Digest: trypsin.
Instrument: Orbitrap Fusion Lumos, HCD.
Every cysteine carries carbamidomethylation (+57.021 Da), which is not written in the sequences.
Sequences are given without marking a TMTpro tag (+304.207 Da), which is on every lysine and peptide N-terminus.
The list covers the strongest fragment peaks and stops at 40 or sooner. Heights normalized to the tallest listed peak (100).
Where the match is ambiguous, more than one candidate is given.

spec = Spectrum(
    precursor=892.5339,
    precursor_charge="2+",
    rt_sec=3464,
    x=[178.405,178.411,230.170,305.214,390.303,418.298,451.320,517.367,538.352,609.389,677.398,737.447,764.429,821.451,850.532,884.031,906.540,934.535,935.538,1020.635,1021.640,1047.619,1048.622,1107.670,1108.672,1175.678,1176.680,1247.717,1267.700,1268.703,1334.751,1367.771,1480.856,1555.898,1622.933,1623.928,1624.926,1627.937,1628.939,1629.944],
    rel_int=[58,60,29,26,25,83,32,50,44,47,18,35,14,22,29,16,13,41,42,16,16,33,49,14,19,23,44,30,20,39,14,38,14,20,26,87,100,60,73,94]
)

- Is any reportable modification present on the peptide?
  No.

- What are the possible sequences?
  LVCSGLLQASK (confidence 0.99)

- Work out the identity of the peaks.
  305.21 -> tag ion; 390.30 -> a1; 418.30 -> b1; 451.32 -> y1; 517.37 -> b2; 538.35 -> y2; 609.39 -> y3; 677.40 -> b3; 737.45 -> y4; 764.43 -> b4; 821.45 -> b5; 850.53 -> y5; 906.54 -> a6; 934.54 -> b6; 935.54 -> b6 M+1; 1020.64 -> y7; 1021.64 -> y7 M+1; 1047.62 -> b7; 1107.67 -> y8; 1108.67 -> y8 M+1; 1175.68 -> b8; 1267.70 -> y9

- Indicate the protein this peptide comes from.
  Prenylcysteine oxidase 1 (PCYOX1, Q9UHG3), residues 256 to 266.

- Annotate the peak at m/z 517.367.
  m/z 517.367 represents b2, namely the first 2 residues (LV), charge 1+.

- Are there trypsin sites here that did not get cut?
  No, none.